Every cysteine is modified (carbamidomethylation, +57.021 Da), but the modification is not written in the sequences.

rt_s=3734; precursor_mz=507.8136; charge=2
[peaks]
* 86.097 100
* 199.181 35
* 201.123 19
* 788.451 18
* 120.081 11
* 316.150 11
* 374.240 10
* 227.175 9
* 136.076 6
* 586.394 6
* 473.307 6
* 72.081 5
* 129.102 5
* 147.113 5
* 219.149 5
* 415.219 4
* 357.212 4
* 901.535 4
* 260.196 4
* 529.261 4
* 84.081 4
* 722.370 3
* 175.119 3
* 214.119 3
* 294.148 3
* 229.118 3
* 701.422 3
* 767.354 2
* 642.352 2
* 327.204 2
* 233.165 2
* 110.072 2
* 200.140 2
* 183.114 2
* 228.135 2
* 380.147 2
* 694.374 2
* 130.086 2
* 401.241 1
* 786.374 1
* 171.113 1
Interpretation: ILSDIVNLK [70%]; alternatively IISDIVNLK [30%]
Peak annotations (top candidate): Imm-V = 72.081, Imm-K-NH3 = 84.081, Imm-L/I = 86.097, y1-H2O+ = 129.102, y1-NH3+ = 130.086, y1+ = 147.113, LS-H2O internal = 183.114, a2+ = 199.181, NL-CO internal = 200.140, LS internal = 201.123, VN internal = 214.119, b2+ = 227.175, NL internal = 228.135, DI internal = 229.118, y2+ = 260.196, LSD internal = 316.150, IVN internal = 327.204, y3-NH3+ = 357.212, y3+ = 374.240, SDIV internal = 415.219, y4+ = 473.307, y5+ = 586.394, y6+ = 701.422, y7+ = 788.451, y8+ = 901.535

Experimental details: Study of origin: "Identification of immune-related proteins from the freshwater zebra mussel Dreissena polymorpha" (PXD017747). Source organism: Dreissena polymorpha. The digest was prepared with trypsin. Instrument = Q Exactive HF.